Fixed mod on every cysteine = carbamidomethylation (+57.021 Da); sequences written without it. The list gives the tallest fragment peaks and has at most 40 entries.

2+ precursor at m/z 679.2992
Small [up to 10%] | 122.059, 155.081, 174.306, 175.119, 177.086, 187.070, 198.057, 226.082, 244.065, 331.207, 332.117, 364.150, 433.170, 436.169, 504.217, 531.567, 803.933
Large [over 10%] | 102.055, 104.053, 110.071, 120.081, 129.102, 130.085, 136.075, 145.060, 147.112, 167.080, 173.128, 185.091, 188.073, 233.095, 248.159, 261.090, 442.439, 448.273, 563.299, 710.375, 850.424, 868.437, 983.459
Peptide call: MENDGTFDSLTK
Probability: 99%
Other contenders: none
PTMs: none
Explained intensity: 62%
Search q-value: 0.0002
Source protein: Small ribosomal subunit protein uS2 (rpsB, A0AA87TEF1)
Location: 120-131
Residues the ladder does not order: M1-E2, G5-F7, S9-L10
Assigned peaks: y1 (147.112), y2 (248.159), y4 (448.273), y5 (563.299), y8 (868.437), y9 (983.459), b2 (261.090), y1-H2O (129.102), y1-NH3 (130.085), y8-H2O (850.424), a2 (233.095), int(TFD) (364.150), imm(E) (102.055), imm(M) (104.053), imm(F) (120.081)

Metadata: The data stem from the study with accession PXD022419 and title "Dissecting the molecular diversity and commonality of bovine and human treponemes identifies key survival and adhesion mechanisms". Sample conditions: material: cell pellet. The digest was prepared with trypsin. Instrument: Q Exactive.